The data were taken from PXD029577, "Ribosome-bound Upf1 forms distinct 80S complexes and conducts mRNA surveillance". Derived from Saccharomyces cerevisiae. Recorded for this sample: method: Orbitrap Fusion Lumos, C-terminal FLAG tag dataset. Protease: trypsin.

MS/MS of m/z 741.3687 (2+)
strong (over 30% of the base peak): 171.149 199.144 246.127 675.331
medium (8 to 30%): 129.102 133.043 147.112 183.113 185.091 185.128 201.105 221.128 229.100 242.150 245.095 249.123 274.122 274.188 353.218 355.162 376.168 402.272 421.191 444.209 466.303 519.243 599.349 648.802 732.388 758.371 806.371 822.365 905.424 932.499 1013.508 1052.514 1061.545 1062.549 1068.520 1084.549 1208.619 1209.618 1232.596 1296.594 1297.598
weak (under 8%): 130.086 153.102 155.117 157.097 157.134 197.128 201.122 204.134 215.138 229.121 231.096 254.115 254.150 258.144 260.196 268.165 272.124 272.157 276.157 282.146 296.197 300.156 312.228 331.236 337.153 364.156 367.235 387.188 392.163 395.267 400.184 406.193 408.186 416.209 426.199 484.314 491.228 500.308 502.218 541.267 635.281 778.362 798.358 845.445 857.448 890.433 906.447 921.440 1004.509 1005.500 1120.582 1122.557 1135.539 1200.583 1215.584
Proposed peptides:
- C(+57.02)LFESLSNEAALK (prob. 99%)
Chemical formula: C64H104N16O22S
Precursor mass error: -0.2 ppm
Intensity explained: 30%
Cleavages seen: 8 of 12
Protein: DNA-directed RNA polymerase III subunit RPC1 (RPO31, P04051)
Location: 1446-1458
Organism: Saccharomyces cerevisiae
Observed mass: 1480.723 Da
Stretches of unproven order: C1-L2, S5-L6, S7-E9
Peak assignments: a2 = 246.127 | b2 = 274.122 | y11 isotope = 1209.618 | y9 = 932.499 | y1-18 = 129.102 | y11 = 1208.619 | b3 = 421.191 | y7 = 732.388 | y1 = 147.112 | y10 isotope = 1062.549 | internal LSNE = 444.209 | y10 = 1061.545 | y4 = 402.272 | a1 = 133.043 | internal EAA-18 = 254.115 | internal EAA = 272.124 | y3 = 331.236 | y1-17 = 130.086 | y2 = 260.196